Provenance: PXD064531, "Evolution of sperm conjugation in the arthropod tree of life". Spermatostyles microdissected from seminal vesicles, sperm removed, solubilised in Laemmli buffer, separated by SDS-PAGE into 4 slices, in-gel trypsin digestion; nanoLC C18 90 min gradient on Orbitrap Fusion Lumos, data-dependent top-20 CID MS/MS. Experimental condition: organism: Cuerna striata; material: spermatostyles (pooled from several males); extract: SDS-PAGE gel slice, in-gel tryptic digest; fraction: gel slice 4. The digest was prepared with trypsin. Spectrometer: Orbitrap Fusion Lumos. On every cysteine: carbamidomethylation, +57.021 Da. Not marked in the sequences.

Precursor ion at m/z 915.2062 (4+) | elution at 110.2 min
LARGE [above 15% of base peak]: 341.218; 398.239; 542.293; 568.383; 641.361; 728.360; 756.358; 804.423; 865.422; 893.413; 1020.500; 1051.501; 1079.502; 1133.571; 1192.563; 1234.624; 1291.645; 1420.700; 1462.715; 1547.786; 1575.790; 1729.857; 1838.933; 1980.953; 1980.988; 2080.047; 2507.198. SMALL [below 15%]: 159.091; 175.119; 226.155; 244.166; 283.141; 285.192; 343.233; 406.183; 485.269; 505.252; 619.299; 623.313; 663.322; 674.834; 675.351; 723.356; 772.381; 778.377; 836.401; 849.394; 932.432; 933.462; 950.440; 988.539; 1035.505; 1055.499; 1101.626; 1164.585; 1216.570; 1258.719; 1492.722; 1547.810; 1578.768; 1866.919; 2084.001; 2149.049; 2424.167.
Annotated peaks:
893.413	b6
1462.715	b11
756.358	b5
1192.563	b8
1079.502	b7
1575.790	b12
1020.500	y10
1051.501	a7
865.422	b14++
542.293	y6
1291.645	b9
1980.988	b16
341.218	y3
2080.047	b17
1729.857	b14
804.423	y8
641.361	y7
398.239	y4
728.360	a5
1420.700	y14
1133.571	y11
1234.624	y12
2507.198	b22-H2O
1838.933	a15
406.183	internal PGHN
933.462	y9
1164.585	a8
2149.049	b18-H2O
1578.768	y16
2424.167	b21
485.269	y5
159.091	imm W
1866.919	b15
244.166	y2
505.252	internal PGHNV
619.299	b4
723.356	b11-NH3++
674.834	b10++
226.155	y2-H2O
Call: FREWHHWLVGNIPGHNVSAGETLSEYVGSGPPK
ID confidence: 99%
Mods: none; Elemental formula: C167H241N47O47; Explained intensity: 83%; Backbone bonds with an ion: 25 of 32; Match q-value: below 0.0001; Precursor neutral mass: 3656.796 Da; Order not shown by the fragments: F1-W4, P13-G14, S18-A19, G20-E21, P32-K33